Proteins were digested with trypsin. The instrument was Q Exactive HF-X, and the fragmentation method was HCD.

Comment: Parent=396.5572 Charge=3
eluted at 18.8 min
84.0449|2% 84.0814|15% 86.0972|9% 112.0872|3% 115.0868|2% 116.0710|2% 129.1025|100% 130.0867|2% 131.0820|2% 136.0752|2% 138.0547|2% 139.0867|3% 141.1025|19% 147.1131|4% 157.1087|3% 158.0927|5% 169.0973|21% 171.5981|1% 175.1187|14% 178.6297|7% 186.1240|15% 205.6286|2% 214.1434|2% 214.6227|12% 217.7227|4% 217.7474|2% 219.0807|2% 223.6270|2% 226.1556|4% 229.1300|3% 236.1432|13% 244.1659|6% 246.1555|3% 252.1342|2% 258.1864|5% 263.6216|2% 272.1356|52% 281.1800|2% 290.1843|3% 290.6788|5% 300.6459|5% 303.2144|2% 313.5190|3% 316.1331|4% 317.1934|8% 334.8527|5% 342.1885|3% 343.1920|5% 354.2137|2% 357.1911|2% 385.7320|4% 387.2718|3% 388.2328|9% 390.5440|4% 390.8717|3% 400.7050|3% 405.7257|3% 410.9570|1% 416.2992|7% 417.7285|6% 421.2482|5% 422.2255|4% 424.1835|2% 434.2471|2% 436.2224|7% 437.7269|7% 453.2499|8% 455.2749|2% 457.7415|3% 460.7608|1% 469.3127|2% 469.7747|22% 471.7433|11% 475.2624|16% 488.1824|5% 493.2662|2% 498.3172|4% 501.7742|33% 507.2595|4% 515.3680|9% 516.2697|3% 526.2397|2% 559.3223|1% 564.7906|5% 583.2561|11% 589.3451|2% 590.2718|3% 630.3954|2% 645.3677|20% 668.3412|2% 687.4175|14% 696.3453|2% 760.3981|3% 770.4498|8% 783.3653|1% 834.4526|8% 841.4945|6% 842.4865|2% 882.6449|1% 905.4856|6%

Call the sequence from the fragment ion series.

The precursor sits at m/z 396.5572 with charge 3+, so the neutral mass is 1186.650 Da.

The y-ion series, read from the C-terminus, with a start of 19.018 (water plus a proton):
y1 147.1131: +128.0953 = K
y2 303.2144: +156.1013 = R
y3 416.2992: +113.0848 = L/I
y4 515.3680: +99.0688 = V
y5 630.3954: +115.0274 = D
y6 687.4175: +57.0221 = G
y7 834.4526: +147.0351 = M(+15.99)
y8 905.4856: +71.0330 = A
End of the y ladder to MH+: 282.17 = residues left unassigned

Reading the b ions from the N-terminus, with a proton (1.007) as the start:
b2 186.1240: +185.1167 = a gap that fits G + K (order open)
b4 354.2137: +168.0897 = a gap that fits A + P (order open)

Across the two ladders, b 186.1240 to the complement of y 905.4856: 97.05 = P

Sequence with mass gaps: {185.1167}PAM(+15.99)GDVLRK. Mass does not tell L from I, so L stands for either.

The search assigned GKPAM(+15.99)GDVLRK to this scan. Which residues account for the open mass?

GK accounts for the 185.1167 gap (calc. 185.116).
The peptide's calculated mass is 1186.649 Da.

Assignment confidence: 99%
Ion assignments:
84.0814	imm K-NH3
86.0972	imm L/I
112.0872	imm R-NH3
129.1025	y1-H2O
130.0867	y1-NH3
147.1131	y1
169.0973	b2-NH3
186.1240	b2
258.1864	y4(2+)
303.2144	y2
316.1331	internal PAM(+15.99)
334.8527	y9(3+)
354.2137	b4
385.7320	y7-CH4SO(2+)
416.2992	y3
417.7285	y7(2+)
421.2482	y8-CH4SO(2+)
453.2499	y8(2+)
469.7747	y9-CH4SO(2+)
488.1824	internal PAM(+15.99)GD
493.2662	y9-NH3(2+)
501.7742	y9(2+)
515.3680	y4
630.3954	y5
687.4175	y6
770.4498	y7-CH4SO
834.4526	y7
841.4945	y8-CH4SO
905.4856	y8
Probably mixed in: RRDDGLSAAAR/3 at m/z 396.55, with y1 175.1187, y2 246.1555, y3 317.1934, y4 388.2328, y5 475.2624, y7 645.3677, y8 760.3981